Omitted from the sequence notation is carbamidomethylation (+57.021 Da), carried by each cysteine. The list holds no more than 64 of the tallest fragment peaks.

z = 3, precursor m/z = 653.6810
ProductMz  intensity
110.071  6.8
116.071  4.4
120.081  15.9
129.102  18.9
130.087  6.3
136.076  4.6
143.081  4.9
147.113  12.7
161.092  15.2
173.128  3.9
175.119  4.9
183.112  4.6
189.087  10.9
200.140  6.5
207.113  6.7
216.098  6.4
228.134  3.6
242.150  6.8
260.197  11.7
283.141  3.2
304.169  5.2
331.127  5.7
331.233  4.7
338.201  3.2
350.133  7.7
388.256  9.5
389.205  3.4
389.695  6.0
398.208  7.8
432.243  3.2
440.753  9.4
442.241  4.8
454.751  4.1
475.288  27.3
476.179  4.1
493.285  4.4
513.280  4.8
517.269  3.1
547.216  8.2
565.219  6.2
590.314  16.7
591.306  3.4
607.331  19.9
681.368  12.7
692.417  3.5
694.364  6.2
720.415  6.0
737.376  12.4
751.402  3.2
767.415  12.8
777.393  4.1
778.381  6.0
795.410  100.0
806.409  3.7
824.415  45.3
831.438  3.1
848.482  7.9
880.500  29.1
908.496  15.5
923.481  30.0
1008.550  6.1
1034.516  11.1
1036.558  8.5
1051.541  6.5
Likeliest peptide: TSPRAPANIQVSFDSGALK (99%)
PTMs: none; Precursor error: -0.5 ppm; Intensity explained: 82%; Cleavages seen: 15 of 18; Stretches of unproven order: T1-S2, P3-R4, P6-A7
Annotation: y1 at 147.113, y2 at 260.197, y3 at 331.233, y4 at 388.256, y5 at 475.288, y6 at 590.314, y7 at 737.376, y8 at 824.415, y9 at 923.481, y10 at 1051.541, b2 at 189.087, b4 at 442.241, b5 at 513.280, b7 at 681.368, b8 at 795.410, b8^2 at 398.208, b9 at 908.496, b9^2 at 454.751, b10 at 1036.558, y1-H2O at 129.102, y1-NH3 at 130.087, y8-H2O at 806.409, y10-NH3 at 1034.516, y10-H2O^2 at 517.269, b8-H2O at 777.393, b8-NH3 at 778.381, b8-H2O^2 at 389.205, b8-NH3^2 at 389.695, a2 at 161.092, a8 at 767.415, a9 at 880.500, int. NI-CO at 200.140, int. SGA at 216.098, int. NI at 228.134, int. IQ at 242.150, int. PAN at 283.141, int. DSGA at 331.127, int. SFD at 350.133, int. PRAPA at 493.285, int. PRAPAN at 607.331, imm. F at 120.081

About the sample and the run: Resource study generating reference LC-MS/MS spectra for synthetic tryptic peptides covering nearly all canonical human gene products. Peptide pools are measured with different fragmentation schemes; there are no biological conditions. Sample conditions: run type: standard. Fragmented using HCD. Origin: chemical peptide synthesis.